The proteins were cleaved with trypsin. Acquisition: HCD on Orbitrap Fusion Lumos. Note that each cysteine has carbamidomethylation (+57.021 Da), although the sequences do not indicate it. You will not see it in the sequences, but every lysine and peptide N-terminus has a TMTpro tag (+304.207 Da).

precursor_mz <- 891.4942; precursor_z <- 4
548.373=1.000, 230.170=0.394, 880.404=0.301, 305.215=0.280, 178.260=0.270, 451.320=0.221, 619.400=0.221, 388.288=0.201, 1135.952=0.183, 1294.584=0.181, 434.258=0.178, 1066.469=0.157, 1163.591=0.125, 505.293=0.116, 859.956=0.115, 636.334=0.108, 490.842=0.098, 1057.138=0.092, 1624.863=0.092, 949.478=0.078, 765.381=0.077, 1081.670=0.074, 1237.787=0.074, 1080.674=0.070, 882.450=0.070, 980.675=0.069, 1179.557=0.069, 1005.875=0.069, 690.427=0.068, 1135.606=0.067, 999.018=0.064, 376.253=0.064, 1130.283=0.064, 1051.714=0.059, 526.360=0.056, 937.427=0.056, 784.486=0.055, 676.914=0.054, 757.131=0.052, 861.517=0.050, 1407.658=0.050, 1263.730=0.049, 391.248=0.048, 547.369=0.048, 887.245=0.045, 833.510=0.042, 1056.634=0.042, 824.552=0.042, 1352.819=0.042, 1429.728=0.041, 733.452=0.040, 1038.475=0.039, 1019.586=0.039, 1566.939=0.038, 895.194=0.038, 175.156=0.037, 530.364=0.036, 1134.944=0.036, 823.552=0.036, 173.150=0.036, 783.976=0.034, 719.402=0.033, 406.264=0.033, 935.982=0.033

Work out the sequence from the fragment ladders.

The precursor ion (m/z 891.4942, charge 4+) has a neutral mass of 3561.948 Da.

We read the y series from the C-terminus, starting from water plus a proton (19.018):
y1 451.320: +432.302 = K(+304.21)
y2 548.373: +97.053 = P
y3 980.675: +432.302 = K(+304.21)
y4 1051.714: +71.039 = A
y5 1237.787: +186.073 = W
y6 1352.819: +115.032 = D
y8 1566.939: +214.120 = a gap consistent with L/I + T
MH+ minus the last y ion: 1996.02 = a gap, left open

b ladder (N-terminus first), start = proton (1.007):
b1 434.258: +433.251 = E with the terminal +304.21
b2 505.293: +71.035 = A
b3 636.334: +131.041 = M
b4 765.381: +129.047 = E
b5 880.404: +115.023 = D
b6 937.427: +57.023 = G
b7 1066.469: +129.042 = E
b8 1179.557: +113.088 = L/I
b9 1294.584: +115.027 = D

From b 1294.584, y 1566.939 and the neutral mass: 702.44 = a gap, left open

What the steps support is EAMEDGELD[702.44 Da][214.120 Da]DWAKPK; they leave the rest open. I and L are not distinguished.

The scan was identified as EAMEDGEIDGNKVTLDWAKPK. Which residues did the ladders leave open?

GNK(+304.21)V accounts for the 702.44 gap (calc. 702.435).
TL accounts for the 214.120 gap (calc. 214.132).
Its calculated mass is 3561.950 Da, and the precursor gives 3561.948.

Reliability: 0.99
Explained peaks:
m/z 305.215: intact tag
m/z 406.264: a1
m/z 434.258: b1
m/z 451.320: y1
m/z 490.842: y3^2
m/z 505.293: b2
m/z 526.360: y4^2
m/z 530.364: y2-18
m/z 548.373: y2
m/z 619.400: y5^2
m/z 636.334: b3
m/z 676.914: y6^2
m/z 690.427: internal WAK
m/z 719.402: internal DGNK
m/z 733.452: y7^2
m/z 757.131: y12^3
m/z 765.381: b4
m/z 783.976: y8^2
m/z 833.510: y9^2
m/z 880.404: b5
m/z 887.245: p-17^4
m/z 895.194: y16^3
m/z 937.427: b6
m/z 949.478: b12^2
m/z 980.675: y3
m/z 999.018: b13^2
m/z 1005.875: b19^3
m/z 1038.475: a7
m/z 1051.714: y4
m/z 1066.469: b7
m/z 1163.591: b16^2
m/z 1179.557: b8
m/z 1237.787: y5
m/z 1294.584: b9
m/z 1352.819: y6
m/z 1566.939: y8